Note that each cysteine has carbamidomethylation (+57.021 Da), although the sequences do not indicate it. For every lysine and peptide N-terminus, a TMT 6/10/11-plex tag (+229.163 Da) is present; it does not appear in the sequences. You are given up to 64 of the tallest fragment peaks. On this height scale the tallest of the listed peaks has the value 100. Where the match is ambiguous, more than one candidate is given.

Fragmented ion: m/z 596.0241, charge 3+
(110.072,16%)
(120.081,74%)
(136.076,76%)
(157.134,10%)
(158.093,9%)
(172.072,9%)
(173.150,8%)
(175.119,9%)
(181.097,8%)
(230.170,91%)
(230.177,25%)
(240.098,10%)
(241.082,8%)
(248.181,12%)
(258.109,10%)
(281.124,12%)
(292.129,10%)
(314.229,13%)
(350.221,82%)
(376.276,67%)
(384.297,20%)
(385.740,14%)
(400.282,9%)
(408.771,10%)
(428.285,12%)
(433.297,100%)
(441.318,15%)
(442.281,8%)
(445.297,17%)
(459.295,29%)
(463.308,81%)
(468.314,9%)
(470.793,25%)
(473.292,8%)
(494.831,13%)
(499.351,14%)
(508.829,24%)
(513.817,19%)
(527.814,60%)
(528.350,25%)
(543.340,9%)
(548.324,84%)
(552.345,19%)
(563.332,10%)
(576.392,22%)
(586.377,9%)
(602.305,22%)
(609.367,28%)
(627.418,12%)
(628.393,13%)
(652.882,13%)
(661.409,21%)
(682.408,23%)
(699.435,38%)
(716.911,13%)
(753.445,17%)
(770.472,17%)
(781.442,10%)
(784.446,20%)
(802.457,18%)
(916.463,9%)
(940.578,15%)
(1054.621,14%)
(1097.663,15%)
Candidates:
* RVVDALGNAIDGK | 99%
Modified residues: only the fixed ones
Chemical formula: C72[13C]8H138N20[15N]2O23
Calculated monoisotopic mass: 1785.0514 Da
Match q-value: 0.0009
Peptide ends: one end was not made by the enzyme
Order taken from the database: R1-D4
Labelled peaks: cleaved tag at 230.170, b4^2+ at 350.221, y1 at 376.276, b5^2+ at 385.740, y2 at 433.297, b6^2+ at 442.281, b2-17 at 468.314, b7^2+ at 470.793, b8^2+ at 527.814, y3 at 548.324, b9^2+ at 563.332, y4 at 661.409, b4-17 at 682.408, b4 at 699.435, b5-17 at 753.445, b5 at 770.472, b7 at 940.578, b8 at 1054.621

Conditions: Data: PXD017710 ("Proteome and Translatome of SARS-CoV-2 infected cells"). Sample: Homo sapiens. Experimental condition: run type: fraction series; material: cells; fraction: 5. Proteins were digested with trypsin. Fragmentation: HCD; instrument: Q Exactive HF.